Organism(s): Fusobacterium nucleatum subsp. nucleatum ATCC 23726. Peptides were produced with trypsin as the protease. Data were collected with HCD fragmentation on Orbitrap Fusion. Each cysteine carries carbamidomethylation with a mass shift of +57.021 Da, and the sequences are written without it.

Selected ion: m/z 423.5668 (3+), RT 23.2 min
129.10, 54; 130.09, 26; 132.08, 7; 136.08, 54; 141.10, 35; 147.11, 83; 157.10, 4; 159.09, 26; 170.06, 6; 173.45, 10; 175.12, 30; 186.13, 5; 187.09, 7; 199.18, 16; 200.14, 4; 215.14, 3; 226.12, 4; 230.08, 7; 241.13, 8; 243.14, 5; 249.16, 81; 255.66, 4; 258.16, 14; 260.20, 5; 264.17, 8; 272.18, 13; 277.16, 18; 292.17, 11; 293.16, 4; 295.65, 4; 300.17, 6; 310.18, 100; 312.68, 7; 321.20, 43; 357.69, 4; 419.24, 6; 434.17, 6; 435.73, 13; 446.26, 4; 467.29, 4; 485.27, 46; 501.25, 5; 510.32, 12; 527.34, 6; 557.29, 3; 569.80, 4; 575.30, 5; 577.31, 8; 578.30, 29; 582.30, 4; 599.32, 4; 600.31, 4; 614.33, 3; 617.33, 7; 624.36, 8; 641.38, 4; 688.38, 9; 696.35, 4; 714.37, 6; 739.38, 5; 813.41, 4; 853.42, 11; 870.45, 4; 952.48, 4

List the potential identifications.
IWVNDNPVRR
Conf.: 0.99

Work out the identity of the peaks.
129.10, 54 [?]; 130.09, 26 [?]; 132.08, 7 [?]; 136.08, 54 [?]; 141.10, 35 [?]; 147.11, 83 [?]; 157.10, 4 [?]; 159.09, 26 [imm(W)]; 170.06, 6 [?]; 173.45, 10 [?]; 175.12, 30 [y1]; 186.13, 5 [?]; 187.09, 7 [?]; 199.18, 16 [?]; 200.14, 4 [?]; 215.14, 3 [?]; 226.12, 4 [?]; 230.08, 7 [?]; 241.13, 8 [?]; 243.14, 5 [?]; 249.16, 81 [?]; 255.66, 4 [y4-NH3++]; 258.16, 14 [?]; 260.20, 5 [?]; 264.17, 8 [y4++]; 272.18, 13 [a2]; 277.16, 18 [?]; 292.17, 11 [?]; 293.16, 4 [?]; 295.65, 4 [?]; 300.17, 6 [b2]; 310.18, 100 [?]; 312.68, 7 [y5-NH3++]; 321.20, 43 [y5++]; 357.69, 4 [?]; 419.24, 6 [?]; 434.17, 6 [?]; 435.73, 13 [y7++]; 446.26, 4 [?]; 467.29, 4 [?]; 485.27, 46 [y8++]; 501.25, 5 [?]; 510.32, 12 [y4-NH3]; 527.34, 6 [y4]; 557.29, 3 [?]; 569.80, 4 [y9-NH3++]; 575.30, 5 [?]; 577.31, 8 [?]; 578.30, 29 [y9++]; 582.30, 4 [?]; 599.32, 4 [?]; 600.31, 4 [?]; 614.33, 3 [?]; 617.33, 7 [?]; 624.36, 8 [y5-NH3]; 641.38, 4 [y5]; 688.38, 9 [?]; 696.35, 4 [?]; 714.37, 6 [?]; 739.38, 5 [y6-NH3]; 813.41, 4 [?]; 853.42, 11 [y7-NH3]; 870.45, 4 [y7]; 952.48, 4 [y8-NH3]

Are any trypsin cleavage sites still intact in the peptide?
1 skipped, after R9.